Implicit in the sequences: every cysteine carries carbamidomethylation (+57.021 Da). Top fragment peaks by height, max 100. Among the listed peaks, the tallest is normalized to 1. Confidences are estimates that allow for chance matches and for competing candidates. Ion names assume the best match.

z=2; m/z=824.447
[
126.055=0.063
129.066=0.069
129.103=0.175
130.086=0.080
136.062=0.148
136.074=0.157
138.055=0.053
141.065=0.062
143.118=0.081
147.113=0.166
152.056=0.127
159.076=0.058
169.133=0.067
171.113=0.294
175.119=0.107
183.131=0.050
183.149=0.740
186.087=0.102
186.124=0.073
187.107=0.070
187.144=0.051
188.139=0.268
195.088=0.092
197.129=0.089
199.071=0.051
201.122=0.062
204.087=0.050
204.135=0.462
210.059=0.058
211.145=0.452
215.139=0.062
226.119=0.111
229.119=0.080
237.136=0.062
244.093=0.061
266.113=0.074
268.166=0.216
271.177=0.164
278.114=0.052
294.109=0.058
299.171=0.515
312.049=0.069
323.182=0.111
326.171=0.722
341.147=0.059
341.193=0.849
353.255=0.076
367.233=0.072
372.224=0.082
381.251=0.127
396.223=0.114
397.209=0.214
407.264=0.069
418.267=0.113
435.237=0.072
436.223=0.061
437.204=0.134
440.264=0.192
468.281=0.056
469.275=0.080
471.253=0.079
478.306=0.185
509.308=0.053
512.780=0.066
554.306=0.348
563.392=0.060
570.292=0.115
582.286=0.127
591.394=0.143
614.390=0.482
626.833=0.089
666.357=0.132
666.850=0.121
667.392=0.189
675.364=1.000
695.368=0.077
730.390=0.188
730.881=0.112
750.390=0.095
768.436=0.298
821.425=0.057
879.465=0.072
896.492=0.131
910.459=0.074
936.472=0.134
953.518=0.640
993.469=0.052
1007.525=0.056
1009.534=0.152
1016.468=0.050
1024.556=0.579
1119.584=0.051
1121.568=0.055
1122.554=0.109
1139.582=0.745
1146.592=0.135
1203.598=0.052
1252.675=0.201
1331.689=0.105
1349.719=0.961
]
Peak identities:
147.113	y1
204.135	y2
341.193	y3
440.264	y4
554.306	y5
667.392	y6
768.436	y7
896.492	y8
953.518	y9
1024.556	y10
512.780	y10^2+
1139.582	y11
570.292	y11^2+
1252.675	y12
626.833	y12^2+
1349.719	y13
675.364	y13^2+
171.113	b2
299.171	b3
396.223	b4
509.308	b5
695.368	b7
129.103	y1-18
130.086	y1-17
186.124	y2-18
187.107	y2-17
323.182	y3-18
879.465	y8-17
1007.525	y10-17
1121.568	y11-18
1122.554	y11-17
666.357	y13-18^2+
666.850	y13-17^2+
730.390	y14-18^2+
730.881	y14-17^2+
143.118	a2
271.177	a3
129.066	internal AG
183.149	internal PL-28
186.087	internal GQ
187.144	internal TL-28
195.088	internal HG
197.129	internal TL-18
201.122	internal LD-28
211.145	internal PL
215.139	internal TL
226.119	internal QP
229.119	internal LD
237.136	internal VH
244.093	internal DAG
326.171	internal PLD
397.209	internal PLDA
582.286	internal PLDAGQ
Match: LGQPLDAGQTLNVHGK
Reliability: 0.99
Modified residues: none
Elemental formula: C71H118N22O23
Calculated mass: 1646.8740 Da
Intensity explained: 73%
From protein: Galectin (lec-4, Q18625)
Position in protein: 18-33
Species: Caenorhabditis elegans

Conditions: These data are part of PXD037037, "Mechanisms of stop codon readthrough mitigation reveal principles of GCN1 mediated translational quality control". The study's record names Caenorhabditis elegans and Homo sapiens. The sample was digested using trypsin. Spectra were acquired by HCD fragmentation; the instrument was Q Exactive HF.